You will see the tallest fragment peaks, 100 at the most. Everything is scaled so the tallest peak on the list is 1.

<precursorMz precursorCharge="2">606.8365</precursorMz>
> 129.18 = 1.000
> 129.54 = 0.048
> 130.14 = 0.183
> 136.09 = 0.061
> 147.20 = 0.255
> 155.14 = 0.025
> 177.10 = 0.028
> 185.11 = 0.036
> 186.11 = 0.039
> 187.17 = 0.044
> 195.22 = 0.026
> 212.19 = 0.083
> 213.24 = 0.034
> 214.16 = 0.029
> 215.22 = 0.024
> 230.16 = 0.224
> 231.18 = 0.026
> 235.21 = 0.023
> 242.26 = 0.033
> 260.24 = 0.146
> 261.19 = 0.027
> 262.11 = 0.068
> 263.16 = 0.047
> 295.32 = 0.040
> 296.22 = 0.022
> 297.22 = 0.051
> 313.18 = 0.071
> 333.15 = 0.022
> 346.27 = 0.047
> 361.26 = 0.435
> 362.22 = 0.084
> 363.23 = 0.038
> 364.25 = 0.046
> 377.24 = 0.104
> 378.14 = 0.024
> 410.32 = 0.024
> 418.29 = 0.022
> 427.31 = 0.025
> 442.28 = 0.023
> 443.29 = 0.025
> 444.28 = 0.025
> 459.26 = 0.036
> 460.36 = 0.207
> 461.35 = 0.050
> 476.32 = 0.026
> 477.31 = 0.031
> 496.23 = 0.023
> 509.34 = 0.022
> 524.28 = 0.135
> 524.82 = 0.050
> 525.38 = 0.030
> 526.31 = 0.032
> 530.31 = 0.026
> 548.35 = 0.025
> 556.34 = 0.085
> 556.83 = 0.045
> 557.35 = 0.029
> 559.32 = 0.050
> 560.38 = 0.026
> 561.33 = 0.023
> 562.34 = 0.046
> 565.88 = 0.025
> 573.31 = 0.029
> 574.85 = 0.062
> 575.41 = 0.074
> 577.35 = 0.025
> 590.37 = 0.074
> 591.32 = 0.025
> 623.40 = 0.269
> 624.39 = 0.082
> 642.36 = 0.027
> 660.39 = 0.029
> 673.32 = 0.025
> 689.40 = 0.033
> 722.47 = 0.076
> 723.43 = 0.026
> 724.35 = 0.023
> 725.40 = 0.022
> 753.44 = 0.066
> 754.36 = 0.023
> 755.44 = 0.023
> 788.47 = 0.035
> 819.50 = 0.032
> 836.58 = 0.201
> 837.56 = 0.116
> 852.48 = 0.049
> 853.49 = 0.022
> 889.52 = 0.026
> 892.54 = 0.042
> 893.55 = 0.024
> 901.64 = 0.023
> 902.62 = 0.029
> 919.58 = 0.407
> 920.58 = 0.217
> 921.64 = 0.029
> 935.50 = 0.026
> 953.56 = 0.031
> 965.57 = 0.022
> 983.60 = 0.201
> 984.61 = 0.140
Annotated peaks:
- 147.20: y1
- 260.24: y2
- 361.26: y3
- 460.36: y4
- 623.40: y5
- 722.47: y6
- 836.58: y7
- 983.60: y8
- 556.34: y9^2
- 230.16: b2
- 377.24: b3
- 590.37: b5
- 753.44: b6
- 852.48: b7
- 953.56: b8
- 129.18: y1-H2O
- 242.26: y2-H2O
- 443.29: y4-NH3
- 819.50: y7-NH3
- 965.57: y8-H2O
- 212.19: b2-H2O
- 573.31: b5-NH3
- 935.50: b8-H2O
- 136.09: imm. Y
- 362.22: y3+i
- 378.14: b3+i
- 461.35: y4+i
- 591.32: b5+i
- 624.39: y5+i
- 723.43: y6+i
- 754.36: b6+i
- 837.56: y7+i
- 853.49: b7+i
- 984.61: y8+i
Best hit: TKM[Oxidation]NVYVTLK - 0.99
Modifications: oxidation on M3; Molecular formula: C54H93N13O16S; Explained intensity: 59%; Backbone bonds with an ion: 9 of 9; Order not fixed by the main ion series: none

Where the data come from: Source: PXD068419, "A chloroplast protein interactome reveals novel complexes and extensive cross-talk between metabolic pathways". Sample source (organism): Chlamydomonas reinhardtii. Sample details: material: cells; genotype: expressing Venus-3xFLAG-tagged chloroplast protein; treatment: anti-FLAG affinity purification; medium: TP medium, air bubbling, 150 umol photons m-2 s-1 light; extract: FLAG pull-down eluate, in-gel tryptic digest. The proteins had been digested by trypsin. The measurements were made on Orbitrap Fusion Lumos. MS2 resolution: low (0.5 m/z tolerance).